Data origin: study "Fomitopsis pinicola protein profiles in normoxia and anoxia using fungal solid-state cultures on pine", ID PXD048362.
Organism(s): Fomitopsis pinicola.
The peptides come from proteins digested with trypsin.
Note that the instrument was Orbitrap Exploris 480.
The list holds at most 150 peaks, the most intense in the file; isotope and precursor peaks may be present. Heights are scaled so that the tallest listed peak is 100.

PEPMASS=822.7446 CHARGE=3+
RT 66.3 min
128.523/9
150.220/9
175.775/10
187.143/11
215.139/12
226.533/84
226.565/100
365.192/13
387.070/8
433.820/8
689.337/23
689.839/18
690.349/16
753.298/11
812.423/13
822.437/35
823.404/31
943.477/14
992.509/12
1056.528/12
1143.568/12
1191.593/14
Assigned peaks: 365.192 -> y3; 992.509 -> y10; 689.337 -> y15 2+; 215.139 -> b2; 187.143 -> a2; 689.839 -> y15 2+ 13C
Candidate: TLNPYNTALTPGGSSGGESALIAM[+15.9949]K
P(correct): 60%
Neutral mass: 2465.212 Da